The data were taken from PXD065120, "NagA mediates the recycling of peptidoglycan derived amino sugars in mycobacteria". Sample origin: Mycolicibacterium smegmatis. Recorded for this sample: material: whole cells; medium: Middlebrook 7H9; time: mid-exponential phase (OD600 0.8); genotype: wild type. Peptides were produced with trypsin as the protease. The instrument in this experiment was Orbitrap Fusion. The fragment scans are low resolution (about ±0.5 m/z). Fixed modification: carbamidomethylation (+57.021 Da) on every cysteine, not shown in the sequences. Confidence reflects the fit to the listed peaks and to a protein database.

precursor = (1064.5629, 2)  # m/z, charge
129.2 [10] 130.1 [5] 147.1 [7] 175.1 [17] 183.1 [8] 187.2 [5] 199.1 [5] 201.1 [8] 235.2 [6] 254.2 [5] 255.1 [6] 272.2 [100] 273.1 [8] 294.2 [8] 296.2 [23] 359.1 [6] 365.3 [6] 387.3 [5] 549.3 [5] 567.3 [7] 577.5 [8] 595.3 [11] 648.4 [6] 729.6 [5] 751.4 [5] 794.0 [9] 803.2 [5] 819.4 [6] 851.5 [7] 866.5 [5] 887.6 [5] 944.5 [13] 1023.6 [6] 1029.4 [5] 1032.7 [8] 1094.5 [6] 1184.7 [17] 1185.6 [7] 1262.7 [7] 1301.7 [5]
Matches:
- VSIGTHPHDPLPYLLTDPR	90%
Modifications: none; Theoretical neutral mass: 2127.1113 Da; Share of listed intensity explained: 52%; Backbone bonds with an ion: 5 of 18; Taxon: Mycolicibacterium smegmatis; Neutral mass: 2127.111 Da; Order not shown by the fragments: V1-S2, I3-H6, P7-D9, P10-T16, D17-P18
Assigned peaks:
m/z 175.1: y1
m/z 187.2: b2
m/z 254.2: y2-H2O
m/z 255.1: y2-NH3
m/z 272.2: y2 or a3
m/z 387.3: y3
m/z 567.3: a6
m/z 577.5: b6-H2O
m/z 595.3: b6
m/z 944.5: b9
m/z 1023.6: b10-H2O
m/z 1184.7: y10
m/z 1185.6: y10+i